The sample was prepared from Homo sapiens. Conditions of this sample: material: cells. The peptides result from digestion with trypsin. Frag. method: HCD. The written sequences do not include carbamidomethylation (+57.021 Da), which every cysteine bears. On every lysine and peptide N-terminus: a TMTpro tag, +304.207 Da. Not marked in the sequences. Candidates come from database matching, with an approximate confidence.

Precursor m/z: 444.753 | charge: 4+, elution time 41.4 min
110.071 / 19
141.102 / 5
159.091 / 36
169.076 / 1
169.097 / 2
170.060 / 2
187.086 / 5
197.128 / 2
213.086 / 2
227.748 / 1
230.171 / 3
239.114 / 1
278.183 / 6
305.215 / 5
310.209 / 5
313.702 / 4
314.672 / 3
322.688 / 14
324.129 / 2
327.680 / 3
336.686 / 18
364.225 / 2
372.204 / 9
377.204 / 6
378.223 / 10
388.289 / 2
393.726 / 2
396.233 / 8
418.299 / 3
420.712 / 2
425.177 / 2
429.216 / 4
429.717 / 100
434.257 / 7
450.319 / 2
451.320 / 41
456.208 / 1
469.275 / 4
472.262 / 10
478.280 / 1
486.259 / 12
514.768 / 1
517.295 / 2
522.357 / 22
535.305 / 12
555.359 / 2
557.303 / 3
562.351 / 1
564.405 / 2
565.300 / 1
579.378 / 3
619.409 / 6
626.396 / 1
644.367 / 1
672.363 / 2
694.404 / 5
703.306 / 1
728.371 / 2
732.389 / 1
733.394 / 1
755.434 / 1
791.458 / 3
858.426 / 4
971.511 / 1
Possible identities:
1. ETHADLWPAK, 99%
Modifications: only the fixed ones
Chemical formula: C69[13C]14H128N16[15N]4O22
Monoisotopic mass: 1774.9863 Da
Backbone bonds with an ion: 9 of 9
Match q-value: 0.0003
From protein: Coatomer subunit beta' (COPB2, P35606)
Residues: 813-822
Protein's organism: Homo sapiens
Measured neutral mass: 1774.983 Da
Matched peaks:
110.071 / 19 <imm(H)>
141.102 / 5 <int(PA-CO)>
159.091 / 36 <imm(W)>
169.076 / 1 <none>
169.097 / 2 <int(PA)>
170.060 / 2 <none>
187.086 / 5 <none>
197.128 / 2 <none>
213.086 / 2 <none>
227.748 / 1 <none>
230.171 / 3 <none>
239.114 / 1 <int(TH)>
278.183 / 6 <none>
305.215 / 5 <whole tag>
310.209 / 5 <y3²⁺>
313.702 / 4 <none>
314.672 / 3 <none>
322.688 / 14 <none>
324.129 / 2 <int(HAD)>
327.680 / 3 <b3-H2O²⁺>
336.686 / 18 <b3²⁺>
364.225 / 2 <none>
372.204 / 9 <b4²⁺>
377.204 / 6 <none>
378.223 / 10 <none>
388.289 / 2 <none>
393.726 / 2 <none>
396.233 / 8 <none>
418.299 / 3 <none>
420.712 / 2 <b5-H2O²⁺>
425.177 / 2 <int(THAD)>
429.216 / 4 <none>
429.717 / 100 <b5²⁺>
434.257 / 7 <b1>
450.319 / 2 <none>
451.320 / 41 <y1>
456.208 / 1 <none>
469.275 / 4 <none>
472.262 / 10 <none>
478.280 / 1 <none>
486.259 / 12 <b6²⁺>
514.768 / 1 <none>
517.295 / 2 <none>
522.357 / 22 <y2>
535.305 / 12 <b2>
555.359 / 2 <none>
557.303 / 3 <none>
562.351 / 1 <none>
564.405 / 2 <none>
565.300 / 1 <none>
579.378 / 3 <none>
619.409 / 6 <y3>
626.396 / 1 <none>
644.367 / 1 <a3>
672.363 / 2 <b3>
694.404 / 5 <none>
703.306 / 1 <none>
728.371 / 2 <none>
732.389 / 1 <none>
733.394 / 1 <none>
755.434 / 1 <none>
791.458 / 3 <none>
858.426 / 4 <b5>
971.511 / 1 <b6>